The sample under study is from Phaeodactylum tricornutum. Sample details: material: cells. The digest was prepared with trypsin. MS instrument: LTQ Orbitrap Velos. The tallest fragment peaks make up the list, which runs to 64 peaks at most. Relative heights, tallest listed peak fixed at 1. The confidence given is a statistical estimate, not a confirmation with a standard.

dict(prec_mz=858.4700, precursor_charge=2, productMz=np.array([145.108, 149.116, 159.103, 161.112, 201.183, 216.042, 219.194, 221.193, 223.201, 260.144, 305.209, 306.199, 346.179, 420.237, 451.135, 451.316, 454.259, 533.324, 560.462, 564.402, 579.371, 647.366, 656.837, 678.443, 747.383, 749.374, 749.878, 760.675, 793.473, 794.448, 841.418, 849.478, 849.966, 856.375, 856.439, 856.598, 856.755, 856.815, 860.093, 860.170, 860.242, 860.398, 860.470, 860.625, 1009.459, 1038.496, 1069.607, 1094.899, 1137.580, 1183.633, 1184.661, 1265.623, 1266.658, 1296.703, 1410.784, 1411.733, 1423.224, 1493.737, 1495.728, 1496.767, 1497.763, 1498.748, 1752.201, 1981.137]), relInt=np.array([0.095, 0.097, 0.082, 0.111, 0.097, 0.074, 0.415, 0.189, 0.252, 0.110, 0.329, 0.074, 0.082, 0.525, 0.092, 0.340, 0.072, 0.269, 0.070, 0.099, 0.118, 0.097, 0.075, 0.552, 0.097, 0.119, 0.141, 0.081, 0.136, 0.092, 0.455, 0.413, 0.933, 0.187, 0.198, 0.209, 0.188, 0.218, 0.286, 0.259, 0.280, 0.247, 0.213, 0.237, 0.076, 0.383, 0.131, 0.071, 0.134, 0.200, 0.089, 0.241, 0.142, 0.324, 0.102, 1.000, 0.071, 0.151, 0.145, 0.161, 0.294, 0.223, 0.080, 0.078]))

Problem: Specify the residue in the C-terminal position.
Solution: Lysine, symbol K.

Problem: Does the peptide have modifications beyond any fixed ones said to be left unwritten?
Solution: Yes, it carries an iTRAQ 8-plex tag on the N-terminus and an iTRAQ 8-plex tag on K9.

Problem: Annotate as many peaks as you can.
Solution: intact tag 305.209, b1 420.237, y1 451.316, b2 533.324, y2 579.371, b3 647.366, y3 678.443, y4 793.473, b4 794.448, precursor-H2O++ 849.478, precursor-NH3++ 849.966, b6 1038.496, b7 1137.580, y7 1183.633, b8 1265.623, y8 1296.703

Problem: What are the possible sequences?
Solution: [iTRAQ8plex]-DINFEDVQK[iTRAQ8plex] 99%

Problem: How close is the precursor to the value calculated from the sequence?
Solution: Error -5.6 ppm vs. calculated m/z 858.4748.

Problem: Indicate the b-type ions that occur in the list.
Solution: b1, b2, b3, b4, b6, b7 and b8.

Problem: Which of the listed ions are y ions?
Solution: y1, y2, y3, y4, y7 and y8.

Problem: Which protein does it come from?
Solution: NmrA-like domain-containing protein (ycf39, A0A6B9XSA1), residues 305 to 313.